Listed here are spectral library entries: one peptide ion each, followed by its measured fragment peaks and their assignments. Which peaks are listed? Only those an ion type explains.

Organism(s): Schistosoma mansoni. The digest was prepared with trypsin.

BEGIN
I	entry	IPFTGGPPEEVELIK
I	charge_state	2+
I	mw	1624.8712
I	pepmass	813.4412
Product m/z;height (%);ion
1415.741;35;y13
1268.670;100;y12
1253.601;24;b12
1167.626;68;y11
1110.598;30;y10
1053.582;65;y9
1025.493;35;b10
956.527;27;y8
697.342;4;int(PEEVEL)
681.307;13;int(PPEEVE)
601.392;8;y5
552.268;10;int(PPEEV)
502.324;18;y4
460.220;7;int(PFTGG)
459.260;7;b4
453.197;8;int(PPEE)
373.281;5;y3
358.212;8;b3
346.177;19;int(PFT)
340.202;3;b3-H2O
328.167;15;int(PFT-H2O)
324.156;8;int(PPE)
260.197;21;y2
249.123;11;int(FT)
245.128;38;int(PF)
229.118;3;int(EV)
221.129;9;int(FT-CO)
217.133;64;int(PF-CO)
216.098;6;int(TGG)
211.144;40;b2
183.149;39;a2
155.082;7;int(GP)
147.113;33;y1
130.086;17;y1-NH3
129.102;34;y1-H2O
120.081;57;imm F
END
Est. probability: 99%

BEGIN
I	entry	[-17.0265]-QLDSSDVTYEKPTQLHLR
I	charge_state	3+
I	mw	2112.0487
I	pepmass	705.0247
Product m/z;height (%);ion
1385.756;2;y11
1121.644;16;y9
992.596;20;y8
864.505;100;y7
767.455;4;y6
666.406;2;y5
538.348;2;y4
496.205;3;b5-H2O
427.182;9;b4
425.262;2;y3
409.173;3;b4-H2O
340.150;9;b3
316.150;3;int(LDS)
293.113;16;int(YE)
290.099;2;int(DSS)
272.088;3;int(DSS-H2O)
265.118;11;int(TY)
237.123;9;int(TY-CO)
229.118;3;int(LD)
225.124;12;b2
203.067;4;int(DS)
201.124;3;int(VT)
197.128;20;a2
175.119;10;y1
175.072;8;int(SS)
173.129;4;int(VT-CO)
157.061;5;int(SS-H2O)
END
Est. probability: 99%

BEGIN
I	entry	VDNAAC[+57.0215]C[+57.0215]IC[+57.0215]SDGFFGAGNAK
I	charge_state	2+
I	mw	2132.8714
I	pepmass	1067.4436
Product m/z;height (%);ion
1734.694;16;y16
1663.671;45;y15
1646.629;4;y15-NH3
1503.633;43;y14
1343.608;33;y13
1230.521;100;y12
1213.497;15;y12-NH3
1212.512;5;y12-H2O
1070.492;44;y11
983.458;18;y10
868.432;56;y9
811.411;9;y8
774.260;3;b7-NH3
664.341;43;y7
647.313;6;y7-NH3
631.249;4;b6
517.274;49;y6
471.220;9;b5
460.251;13;y5
454.194;3;b5-NH3
443.226;4;y5-NH3
434.154;10;int(C[+57.0215]C[+57.0215]I)
400.183;14;b4
389.215;31;y4
372.188;12;y4-NH3
372.152;17;int(DNAA)
332.194;5;y3
329.146;20;b3
321.069;12;int(C[+57.0215]C[+57.0215])
301.115;22;int(DNA)
274.122;6;int(C[+57.0215]I)
257.125;6;int(NAA)
246.128;5;int(C[+57.0215]I-CO)
230.077;10;int(DN)
218.150;12;y2
215.103;11;b2
186.088;8;int(NA)
END
Est. probability: 99%